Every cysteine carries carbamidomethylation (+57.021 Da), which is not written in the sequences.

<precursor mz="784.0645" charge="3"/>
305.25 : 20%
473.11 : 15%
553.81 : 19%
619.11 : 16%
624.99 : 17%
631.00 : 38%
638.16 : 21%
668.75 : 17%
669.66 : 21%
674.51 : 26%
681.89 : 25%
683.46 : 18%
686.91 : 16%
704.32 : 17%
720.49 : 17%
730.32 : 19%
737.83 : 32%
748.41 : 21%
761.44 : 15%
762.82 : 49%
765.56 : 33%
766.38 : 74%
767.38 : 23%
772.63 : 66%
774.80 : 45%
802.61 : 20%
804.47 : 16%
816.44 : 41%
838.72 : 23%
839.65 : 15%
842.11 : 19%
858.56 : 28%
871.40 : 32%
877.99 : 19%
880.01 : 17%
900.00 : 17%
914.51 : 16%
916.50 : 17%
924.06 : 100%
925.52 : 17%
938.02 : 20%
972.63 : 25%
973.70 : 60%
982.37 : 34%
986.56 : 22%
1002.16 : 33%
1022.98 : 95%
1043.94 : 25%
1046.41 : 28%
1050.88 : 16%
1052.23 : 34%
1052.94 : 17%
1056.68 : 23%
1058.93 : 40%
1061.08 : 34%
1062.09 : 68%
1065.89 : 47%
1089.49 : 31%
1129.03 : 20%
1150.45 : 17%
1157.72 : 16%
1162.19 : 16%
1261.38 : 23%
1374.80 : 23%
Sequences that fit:
1) NIFMAADQAAEVSDADVVVVASK, probability 90%
Intensity explained: 19%
Precursor neutral mass: 2349.172 Da
Peaks accounted for: {"305.25": "y3", "816.44": "y8", "1089.49": "y11", "730.32": "y15^2+", "1062.09": "y21^2+", "1261.38": "b12", "631.00": "b12^2+", "973.70": "b19^2+", "1058.93": "b21^2+", "683.46": "y7-H2O"}

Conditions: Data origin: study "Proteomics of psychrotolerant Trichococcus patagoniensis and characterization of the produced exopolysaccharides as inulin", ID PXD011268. Biological source: Trichococcus patagoniensis. The sample: strain: DSM 18806T; material: cells; treatment: growth at 30 °C; extract: French press lysate, in-gel tryptic digest; fraction: gel slice a. Enzymatic digestion was performed using trypsin. Which instrument and fragmentation? LTQ Orbitrap and CID. The fragment scans are low resolution (about ±0.5 m/z).